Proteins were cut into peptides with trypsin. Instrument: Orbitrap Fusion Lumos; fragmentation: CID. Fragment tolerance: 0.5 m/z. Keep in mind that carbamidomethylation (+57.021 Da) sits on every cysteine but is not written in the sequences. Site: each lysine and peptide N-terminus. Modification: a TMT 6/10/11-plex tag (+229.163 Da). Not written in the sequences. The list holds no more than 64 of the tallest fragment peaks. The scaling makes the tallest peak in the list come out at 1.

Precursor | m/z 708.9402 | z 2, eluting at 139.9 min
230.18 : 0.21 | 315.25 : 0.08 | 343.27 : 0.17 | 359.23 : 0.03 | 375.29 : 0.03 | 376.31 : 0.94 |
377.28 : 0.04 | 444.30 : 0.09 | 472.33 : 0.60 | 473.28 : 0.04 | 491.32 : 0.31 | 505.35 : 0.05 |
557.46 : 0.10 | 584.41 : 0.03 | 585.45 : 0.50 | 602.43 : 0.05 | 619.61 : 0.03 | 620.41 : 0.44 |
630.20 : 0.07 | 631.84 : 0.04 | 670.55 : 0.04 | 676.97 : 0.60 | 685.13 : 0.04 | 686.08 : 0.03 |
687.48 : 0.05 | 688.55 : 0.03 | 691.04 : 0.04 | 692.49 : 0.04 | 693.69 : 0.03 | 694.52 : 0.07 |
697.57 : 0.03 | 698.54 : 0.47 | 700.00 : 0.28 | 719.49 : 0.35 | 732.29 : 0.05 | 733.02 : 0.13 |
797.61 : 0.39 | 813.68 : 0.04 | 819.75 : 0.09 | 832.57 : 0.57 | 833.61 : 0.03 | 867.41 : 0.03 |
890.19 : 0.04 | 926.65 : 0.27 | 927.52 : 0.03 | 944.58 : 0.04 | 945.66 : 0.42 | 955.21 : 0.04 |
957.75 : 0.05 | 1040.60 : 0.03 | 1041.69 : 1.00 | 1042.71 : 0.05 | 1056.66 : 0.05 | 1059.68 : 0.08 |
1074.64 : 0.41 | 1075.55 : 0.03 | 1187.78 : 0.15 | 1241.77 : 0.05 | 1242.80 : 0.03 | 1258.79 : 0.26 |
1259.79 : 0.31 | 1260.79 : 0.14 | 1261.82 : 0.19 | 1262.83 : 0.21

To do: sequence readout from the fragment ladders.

Given a precursor m/z of 708.9402 and a charge of 2+, the neutral mass equals 1415.866 Da.

With water plus a proton (19.018) as the starting point, the y ladder from the C-terminus reads:
y1 376.31: +357.29 = K(+229.16)
y2 491.32: +115.01 = D
y3 620.41: +129.09 = E
y4 719.49: +99.08 = V
y5 832.57: +113.08 = L/I
y6 945.66: +113.09 = L/I
y7 1074.64: +128.98 = E
What remains between the final y ion and the whole peptide (MH+)? 342.23 = L/I with the terminal +229.16

From a start of one proton (1.007), the b ions read from the N-terminal end:
b1 343.27: +342.26 = L/I with the terminal +229.16
b2 472.33: +129.06 = E
b3 585.45: +113.12 = L/I
b4 698.54: +113.09 = L/I
b5 797.61: +99.07 = V
b6 926.65: +129.04 = E
b7 1041.69: +115.04 = D
Interval from the last b ion to the full peptide (MH+ less H2O): 357.17 = K(+229.16)

The assignment is LEILVEDK, and calculation gives its mass as 1415.864 Da. The ladders do not distinguish L from I.

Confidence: 99%
Peak identities: a1 315.25; b1 343.27; y1-NH3 359.23; y1 376.31; y1 13C 377.28; a2 444.30; b2 472.33; y2 491.32; a3 557.46; b3 585.45; y3-H2O 602.43; y3 620.41; a4 670.55; b4 698.54; precursor-H2O++ 700.00; y4 719.49; b5 797.61; y5 832.57; y5 13C 833.61; b6 926.65; b6 13C 927.52; y6 945.66; b7 1041.69; b7 13C 1042.71; y7-H2O 1056.66; y7 1074.64; y7 13C 1075.55